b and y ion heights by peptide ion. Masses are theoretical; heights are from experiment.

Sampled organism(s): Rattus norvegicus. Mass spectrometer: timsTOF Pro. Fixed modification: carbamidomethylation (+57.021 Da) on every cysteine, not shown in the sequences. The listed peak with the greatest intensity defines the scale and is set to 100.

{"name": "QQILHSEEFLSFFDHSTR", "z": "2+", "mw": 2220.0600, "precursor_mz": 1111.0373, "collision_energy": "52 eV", "peak_mz": [276.167,363.199,500.258,620.352,707.383,909.421,996.453,1109.537,1112.537], "I": [100.0,10.4,44.8,45.8,58.3,68.8,9.4,91.7,61.5], "ion": ["y2","y3","y4","b5","b6","y7","y8","y9","b9"]}

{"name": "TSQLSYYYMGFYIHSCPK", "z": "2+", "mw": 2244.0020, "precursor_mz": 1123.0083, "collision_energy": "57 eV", "peak_mz": [317.146,404.196,430.230,491.228,628.287,680.325,741.371,843.388,904.435,1006.452,1051.503,1108.524,1239.565,1402.628,1565.692], "I": [100.0,78.3,45.7,95.7,75.0,69.6,62.0,40.2,50.0,50.0,25.0,75.0,23.9,45.7,23.9], "ion": ["b3","y3","b4","y4","y5","b6","y6","b7","y7","b8","y8","y9","y10","y11","y12"]}

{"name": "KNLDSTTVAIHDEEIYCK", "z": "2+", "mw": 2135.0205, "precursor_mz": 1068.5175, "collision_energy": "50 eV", "peak_mz": [471.256,659.336,712.333,760.384,841.376,859.452,956.403,1043.573,1093.462,1277.583,1376.651], "I": [74.3,52.9,60.0,100.0,52.9,88.6,68.6,61.4,35.7,74.3,75.7], "ion": ["b4","b6","y5","b7","y6","b8","y7","b10","y8","y10","y11"]}

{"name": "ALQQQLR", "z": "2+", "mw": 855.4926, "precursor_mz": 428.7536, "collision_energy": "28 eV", "peak_mz": [288.203,416.262,544.320,569.304,672.379,682.388,785.463], "I": [19.4,20.0,64.4,5.8,100.0,18.8,14.8], "ion": ["y2","y3","y4","b5","y5","b6","y6"]}